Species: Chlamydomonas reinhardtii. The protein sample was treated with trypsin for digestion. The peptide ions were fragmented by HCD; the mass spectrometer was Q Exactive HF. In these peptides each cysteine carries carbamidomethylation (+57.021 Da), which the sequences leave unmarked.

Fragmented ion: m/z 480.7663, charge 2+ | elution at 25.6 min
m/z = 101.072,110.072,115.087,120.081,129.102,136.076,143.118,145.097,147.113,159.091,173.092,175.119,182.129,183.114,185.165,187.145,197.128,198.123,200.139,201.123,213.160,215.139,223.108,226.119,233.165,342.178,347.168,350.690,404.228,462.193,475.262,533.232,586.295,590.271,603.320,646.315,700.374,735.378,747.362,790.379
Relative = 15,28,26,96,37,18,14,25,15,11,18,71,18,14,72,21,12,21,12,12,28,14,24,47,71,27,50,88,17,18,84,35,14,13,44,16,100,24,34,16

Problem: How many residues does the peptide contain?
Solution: It contains 9 residues.

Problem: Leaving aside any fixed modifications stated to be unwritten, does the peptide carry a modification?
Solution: No, there is none to report.

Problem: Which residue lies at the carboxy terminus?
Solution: That is arginine (R).

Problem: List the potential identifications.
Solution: LFPQATGAR
Conf.: 99%
Lower-ranked matches: nothing close

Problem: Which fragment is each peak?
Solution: 175.119 -> y1+, 404.228 -> y4+, 475.262 -> y5+, 603.320 -> y6+, 700.374 -> y7+, 350.690 -> y7++, 586.295 -> y6-NH3+, 342.178 -> y7-NH3++, 233.165 -> a2+, 145.097 -> int(AT-CO), 173.092 -> int(AT), 198.123 -> int(PQ-CO), 226.119 -> int(PQ), 101.072 -> immonium Q, 120.081 -> immonium F

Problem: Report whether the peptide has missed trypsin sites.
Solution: No missed cleavages.

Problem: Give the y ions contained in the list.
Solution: y1, y4, y5, y6 and y7.